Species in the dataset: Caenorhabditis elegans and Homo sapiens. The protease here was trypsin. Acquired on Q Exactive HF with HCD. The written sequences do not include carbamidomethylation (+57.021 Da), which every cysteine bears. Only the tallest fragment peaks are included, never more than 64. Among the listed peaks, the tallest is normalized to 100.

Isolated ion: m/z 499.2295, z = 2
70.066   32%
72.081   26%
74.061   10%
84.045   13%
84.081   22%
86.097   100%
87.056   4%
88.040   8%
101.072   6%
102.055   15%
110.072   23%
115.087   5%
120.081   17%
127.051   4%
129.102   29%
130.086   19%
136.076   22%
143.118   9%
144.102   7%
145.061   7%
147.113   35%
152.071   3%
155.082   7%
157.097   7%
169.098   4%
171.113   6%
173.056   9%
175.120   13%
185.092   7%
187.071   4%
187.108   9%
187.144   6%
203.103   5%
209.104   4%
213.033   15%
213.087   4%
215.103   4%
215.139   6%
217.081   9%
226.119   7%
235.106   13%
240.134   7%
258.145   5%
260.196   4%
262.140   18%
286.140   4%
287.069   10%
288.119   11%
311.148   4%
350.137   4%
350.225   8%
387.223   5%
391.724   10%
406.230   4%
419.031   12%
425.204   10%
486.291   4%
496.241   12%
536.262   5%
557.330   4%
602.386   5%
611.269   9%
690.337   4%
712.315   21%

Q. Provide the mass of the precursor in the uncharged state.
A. A neutral mass of 996.444 Da follows from (m/z − 1.00728) × 2.

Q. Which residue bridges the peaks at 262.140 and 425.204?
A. The gap is 163.064, which matches tyrosine (Y), residue mass 163.063.

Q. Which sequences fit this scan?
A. DGLTDAYDK
Certainty: 99%

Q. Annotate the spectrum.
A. imm(T) = 74.061, imm(K-NH3) = 84.081, imm(L/I) = 86.097, a1 = 88.040, y1-H2O = 129.102, y1-NH3 = 130.086, imm(Y) = 136.076, a2 = 145.061, y1 = 147.113, b2 = 173.056, a3 = 258.145, y2 = 262.140, b3 = 286.140, internal-TDA = 288.119, internal-DAY = 350.137, y3 = 425.204, y4 = 496.241, y5 = 611.269, y6 = 712.315

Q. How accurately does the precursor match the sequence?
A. With a calculated m/z of 499.2273, the error comes to +4.4 ppm.

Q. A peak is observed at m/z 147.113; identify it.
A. Peak m/z 147.113 -> y1: the last residue (K), charge 1+.

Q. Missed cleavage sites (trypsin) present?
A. None present.